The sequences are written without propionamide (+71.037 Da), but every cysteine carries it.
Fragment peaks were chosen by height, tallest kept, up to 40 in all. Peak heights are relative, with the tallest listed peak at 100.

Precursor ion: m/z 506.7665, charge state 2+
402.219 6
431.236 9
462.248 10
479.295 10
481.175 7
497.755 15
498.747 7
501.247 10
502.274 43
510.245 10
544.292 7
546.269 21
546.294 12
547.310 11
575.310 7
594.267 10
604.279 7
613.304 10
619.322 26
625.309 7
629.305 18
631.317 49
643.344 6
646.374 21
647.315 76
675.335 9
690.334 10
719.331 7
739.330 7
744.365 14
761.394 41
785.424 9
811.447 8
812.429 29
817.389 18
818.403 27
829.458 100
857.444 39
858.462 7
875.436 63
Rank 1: RPEYTPIH
Conf.: 90%
Mods: none
Elemental formula: C46H69N13O13
Calculated mass: 1011.5138 Da
Explained intensity: 38%
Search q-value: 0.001
Organism: Homo sapiens
Neutral mass: 1011.518 Da
Fragment annotation: 546.27 is b4 | 647.32 is b5 | 744.37 is b6 | 857.44 is b7 | 629.31 is b5-18 | 619.32 is a5 | 829.46 is a7 | 497.76 is prec-18^2+

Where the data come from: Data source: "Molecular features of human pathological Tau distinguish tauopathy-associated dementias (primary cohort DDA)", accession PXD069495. Biological source: Homo sapiens. Enzyme used for proteolysis: trypsin. The measurements were made on timsTOF Pro.